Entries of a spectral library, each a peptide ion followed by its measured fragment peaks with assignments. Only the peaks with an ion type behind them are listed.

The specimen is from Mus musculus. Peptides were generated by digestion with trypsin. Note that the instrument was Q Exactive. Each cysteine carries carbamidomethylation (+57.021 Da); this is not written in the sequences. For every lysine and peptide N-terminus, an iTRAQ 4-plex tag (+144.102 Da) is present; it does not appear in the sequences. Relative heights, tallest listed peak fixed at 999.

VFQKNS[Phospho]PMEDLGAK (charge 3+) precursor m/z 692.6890
1004.518 342 (y8)
907.464 110 (y7)
905.545 125 (b5)
867.955 161 (y13-H3PO4^2)
791.502 123 (b4)
776.426 282 (y6)
758.416 131 (y6-H2O)
730.395 63 (y11-H3PO4^2)
723.866 193 (b10-H3PO4^2)
666.353 63 (b9-H3PO4^2)
662.374 121 (internal FQKN)
660.364 192 (prec-H3PO4^3 iso1)
660.031 131 (prec-H3PO4^3)
647.385 267 (y5)
536.313 356 (b7-H3PO4^2)
532.357 793 (y4)
491.309 67 (a3)
487.787 798 (b6-H3PO4^2)
453.275 220 (b5^2)
419.273 780 (y3)
396.255 160 (b4^2)
362.252 313 (y2)
291.214 808 (y1)
244.177 235 (b1)
216.183 230 (a1)
145.109 999 (tag ion)
Confidence: 99%

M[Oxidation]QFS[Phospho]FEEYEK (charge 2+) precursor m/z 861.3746
1204.560 77 (y8-H3PO4)
1057.496 178 (y7-H3PO4)
988.470 58 (y6)
841.403 162 (y5)
712.365 296 (y4)
694.353 119 (y4-H2O)
583.323 385 (y3)
420.258 321 (y2)
420.203 133 (b2)
402.247 207 (y2-H2O)
356.205 182 (b2-CH4SO)
292.145 289 (b1)
291.215 999 (y1)
145.109 593 (tag ion)
136.076 166 (imm. Y)
120.081 179 (imm. F)
102.055 146 (imm. E)
Confidence: 99%